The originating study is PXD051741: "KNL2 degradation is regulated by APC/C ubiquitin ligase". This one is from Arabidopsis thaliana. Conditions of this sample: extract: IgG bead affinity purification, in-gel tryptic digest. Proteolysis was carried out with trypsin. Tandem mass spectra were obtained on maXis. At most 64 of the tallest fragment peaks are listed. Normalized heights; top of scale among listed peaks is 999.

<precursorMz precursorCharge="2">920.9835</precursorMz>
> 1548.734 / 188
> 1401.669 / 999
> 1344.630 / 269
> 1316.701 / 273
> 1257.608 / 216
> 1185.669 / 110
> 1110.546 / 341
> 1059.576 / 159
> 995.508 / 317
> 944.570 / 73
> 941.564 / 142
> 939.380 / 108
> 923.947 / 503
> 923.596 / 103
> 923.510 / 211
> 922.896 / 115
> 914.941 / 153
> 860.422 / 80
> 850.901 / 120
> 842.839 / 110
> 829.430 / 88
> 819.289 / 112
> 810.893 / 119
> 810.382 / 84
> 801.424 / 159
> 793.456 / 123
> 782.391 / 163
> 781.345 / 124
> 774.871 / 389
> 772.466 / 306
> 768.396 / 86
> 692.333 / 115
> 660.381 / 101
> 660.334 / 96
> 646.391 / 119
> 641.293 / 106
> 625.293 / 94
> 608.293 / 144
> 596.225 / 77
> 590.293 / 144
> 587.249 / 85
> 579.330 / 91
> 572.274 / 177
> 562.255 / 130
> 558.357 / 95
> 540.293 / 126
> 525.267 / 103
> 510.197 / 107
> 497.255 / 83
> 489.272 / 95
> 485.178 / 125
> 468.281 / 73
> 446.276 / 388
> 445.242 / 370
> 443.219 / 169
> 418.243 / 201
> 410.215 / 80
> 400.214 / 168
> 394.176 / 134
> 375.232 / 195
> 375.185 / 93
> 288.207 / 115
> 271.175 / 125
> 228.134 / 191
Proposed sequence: FTYLMNEGILGLSNLR, probability 90%
Modifications: none | Molecular formula: C83H133N21O24S | Mass error: -1.6 ppm | Matched intensity: 13% | Cleavages seen: 5 of 15 | Order not fixed by the main ion series: F1-L4, N6-I9, L10-L12, S13-N14, L15-R16
Peak assignments: 772.466 = y7, 1316.701 = y12, 394.176 = b3-H2O, 271.175 = y2-NH3, 288.207 = y2, 1185.669 = y11, 939.380 = b8-NH3, 525.267 = b4, 489.272 = y4